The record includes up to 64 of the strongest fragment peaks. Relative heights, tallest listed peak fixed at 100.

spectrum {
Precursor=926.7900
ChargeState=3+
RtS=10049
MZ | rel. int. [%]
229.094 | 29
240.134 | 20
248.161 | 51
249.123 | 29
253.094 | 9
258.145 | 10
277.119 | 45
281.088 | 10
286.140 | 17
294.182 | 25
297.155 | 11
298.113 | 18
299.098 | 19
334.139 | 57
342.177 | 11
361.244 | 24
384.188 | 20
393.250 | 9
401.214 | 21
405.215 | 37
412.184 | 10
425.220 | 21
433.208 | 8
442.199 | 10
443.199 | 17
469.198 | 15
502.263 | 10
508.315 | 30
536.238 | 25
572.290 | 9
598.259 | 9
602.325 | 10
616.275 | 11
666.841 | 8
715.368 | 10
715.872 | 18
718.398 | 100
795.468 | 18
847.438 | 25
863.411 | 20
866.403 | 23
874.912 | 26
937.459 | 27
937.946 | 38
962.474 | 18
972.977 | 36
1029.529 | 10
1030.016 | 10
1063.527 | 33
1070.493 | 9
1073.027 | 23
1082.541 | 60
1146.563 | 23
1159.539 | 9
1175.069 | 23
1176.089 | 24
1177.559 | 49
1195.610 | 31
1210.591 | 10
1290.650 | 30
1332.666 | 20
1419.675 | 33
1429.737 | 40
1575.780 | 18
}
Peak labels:
240.134,internal-SGL-H2O
248.161,y2
258.145,internal-SGL
286.140,internal-IGD
298.113,b4-H2O
299.098,b4-NH3
361.244,y3
405.215,internal-LGFS
412.184,b5-NH3
469.198,b6-NH3
508.315,y4
616.275,b7-NH3
666.841,y12²⁺
715.368,y13²⁺
715.872,y13²⁺ 13C
795.468,y7
937.459,y18²⁺
972.977,y19²⁺
1029.529,y20²⁺
1073.027,y21²⁺
1082.541,y10
1146.563,y22²⁺
1175.069,y23²⁺
1195.610,y11
1332.666,y12
1429.737,y13
Likeliest peptide: GNSGLGFSIAGGTDNPHIGDDSSIFITK at M+1
P(correct): 80%
Also possible: GN(deam)SGLGFSIAGGTDNPHIGDDSSIFITK (5%)
The extra dalton could be deamidation or an isotope peak.
Protein: Disks large homolog 1 (DLG1, Q12959)
Protein positions: 230-257
Organism: Homo sapiens

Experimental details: This sample is of Homo sapiens origin. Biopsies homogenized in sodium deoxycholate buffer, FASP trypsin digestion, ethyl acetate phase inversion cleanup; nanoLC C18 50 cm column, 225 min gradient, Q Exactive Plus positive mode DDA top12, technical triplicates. Experimental condition: material: colon mucosa biopsy (sigmoid); clinical group: ulcerative colitis (non-inflamed tissue); method: nanoLC C18, Q Exactive Plus, positive DDA, label-free. Protein cleavage by trypsin. Note that fragmentation was by HCD.